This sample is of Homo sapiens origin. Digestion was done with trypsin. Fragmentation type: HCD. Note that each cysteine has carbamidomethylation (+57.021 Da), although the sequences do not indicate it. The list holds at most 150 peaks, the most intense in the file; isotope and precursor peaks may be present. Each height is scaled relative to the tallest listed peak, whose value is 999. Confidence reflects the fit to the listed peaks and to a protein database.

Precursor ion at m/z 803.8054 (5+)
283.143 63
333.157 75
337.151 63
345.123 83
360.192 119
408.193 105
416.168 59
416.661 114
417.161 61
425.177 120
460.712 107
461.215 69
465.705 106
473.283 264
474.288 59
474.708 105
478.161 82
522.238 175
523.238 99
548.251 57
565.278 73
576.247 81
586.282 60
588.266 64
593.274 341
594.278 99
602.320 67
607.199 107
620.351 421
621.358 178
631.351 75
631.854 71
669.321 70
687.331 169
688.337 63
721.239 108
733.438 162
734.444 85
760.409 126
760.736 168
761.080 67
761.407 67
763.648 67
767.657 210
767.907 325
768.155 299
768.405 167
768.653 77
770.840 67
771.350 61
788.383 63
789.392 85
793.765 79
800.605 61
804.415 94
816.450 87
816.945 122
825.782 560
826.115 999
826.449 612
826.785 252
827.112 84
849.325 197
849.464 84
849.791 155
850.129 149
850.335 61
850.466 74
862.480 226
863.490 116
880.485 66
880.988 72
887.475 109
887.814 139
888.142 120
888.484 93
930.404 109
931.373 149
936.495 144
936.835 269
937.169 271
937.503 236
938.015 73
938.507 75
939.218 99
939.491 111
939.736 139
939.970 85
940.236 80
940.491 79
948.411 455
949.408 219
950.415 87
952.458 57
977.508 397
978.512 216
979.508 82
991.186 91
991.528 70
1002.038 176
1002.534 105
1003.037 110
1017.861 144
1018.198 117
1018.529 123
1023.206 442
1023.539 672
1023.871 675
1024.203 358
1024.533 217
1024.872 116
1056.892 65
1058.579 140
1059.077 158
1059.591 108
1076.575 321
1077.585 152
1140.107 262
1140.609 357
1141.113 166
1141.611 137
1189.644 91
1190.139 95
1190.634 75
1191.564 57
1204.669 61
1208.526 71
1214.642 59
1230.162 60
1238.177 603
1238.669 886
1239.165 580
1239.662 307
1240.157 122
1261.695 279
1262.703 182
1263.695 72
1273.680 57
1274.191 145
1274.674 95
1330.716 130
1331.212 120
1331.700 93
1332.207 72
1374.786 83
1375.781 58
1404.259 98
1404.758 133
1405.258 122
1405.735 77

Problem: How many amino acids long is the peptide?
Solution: Peptide length = 34 residues.

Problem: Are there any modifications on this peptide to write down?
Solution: Modifications to report: none.

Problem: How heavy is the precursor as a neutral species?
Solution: The calculation (m/z − 1.00728) × 5 returns 4013.991 Da.

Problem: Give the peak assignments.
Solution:
473.283  y(4)
620.351  y(5)
733.438  y(6)
862.480  y(7)
977.508  y(8)
1076.575  y(9)
1204.669  y(10)
1261.695  y(11)
631.351  y(11)^2+
1374.786  y(12)
816.450  y(14)^2+
880.485  y(15)^2+
1002.038  y(17)^2+
1058.579  y(18)^2+
1140.107  y(19)^2+
760.409  y(19)^3+
1189.644  y(20)^2+
1238.177  y(21)^2+
825.782  y(21)^3+
1273.680  y(22)^2+
849.464  y(22)^3+
1330.716  y(23)^2+
887.475  y(23)^3+
1404.259  y(24)^2+
936.495  y(24)^3+
1023.206  y(26)^3+
478.161  b(4)
607.199  b(5)
721.239  b(6)
425.177  b(7)^2+
948.411  b(8)
474.708  b(8)^2+
1208.526  b(10)
770.840  b(13)^2+
345.123  b(3)-H2O
416.168  b(7)-H2O^2+
416.661  b(7)-NH3^2+
930.404  b(8)-H2O
931.373  b(8)-NH3
465.705  b(8)-H2O^2+
283.143  internal NAP
333.157  internal FNA
360.192  internal VPY
408.193  internal PYF
522.238  internal PYFN
593.274  internal PYFNA
602.320  internal PVYLE
417.161  b(7)-NH3^2+ isotope
474.288  y(4) isotope
523.238  internal PYFN isotope
594.278  internal PYFNA isotope
621.358  y(5) isotope
631.854  y(11)^2+ isotope
734.444  y(6) isotope
816.945  y(14)^2+ isotope
826.115  y(21)^3+ isotope
826.449  y(21)^3+ 2nd isotope
826.785  y(21)^3+ 3rd isotope
849.791  y(22)^3+ isotope
850.129  y(22)^3+ 2nd isotope
850.466  y(22)^3+ 3rd isotope
863.490  y(7) isotope
880.988  y(15)^2+ isotope
887.814  y(23)^3+ isotope
888.142  y(23)^3+ 2nd isotope
888.484  y(23)^3+ 3rd isotope
936.835  y(24)^3+ isotope
937.169  y(24)^3+ 2nd isotope
937.503  y(24)^3+ 3rd isotope
949.408  b(8) isotope
950.415  b(8) 2nd isotope
978.512  y(8) isotope
979.508  y(8) 2nd isotope
1002.534  y(17)^2+ isotope
1003.037  y(17)^2+ 2nd isotope
1023.539  y(26)^3+ isotope
1023.871  y(26)^3+ 2nd isotope
1024.203  y(26)^3+ 3rd isotope
1059.077  y(18)^2+ isotope
1077.585  y(9) isotope
1140.609  y(19)^2+ isotope
1141.113  y(19)^2+ 2nd isotope
1141.611  y(19)^2+ 3rd isotope
1190.139  y(20)^2+ isotope
1190.634  y(20)^2+ 2nd isotope
1238.669  y(21)^2+ isotope
1239.165  y(21)^2+ 2nd isotope
1239.662  y(21)^2+ 3rd isotope
1262.703  y(11) isotope
1274.191  y(22)^2+ isotope
1331.212  y(23)^2+ isotope
1375.781  y(12) isotope
1404.758  y(24)^2+ isotope
1405.258  y(24)^2+ 2nd isotope

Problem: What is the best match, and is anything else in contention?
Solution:
#1 CTTDENKVPYFNAPVYLENKEQIGKVDEIFGQLR	99%

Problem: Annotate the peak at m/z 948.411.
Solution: Ion: b(8). m/z: 948.411. Corresponds to the first 8 residues (CTTDENKV), charge 1+.

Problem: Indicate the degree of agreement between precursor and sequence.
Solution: The calculated value is m/z 803.8039, and the resulting error is +1.8 ppm.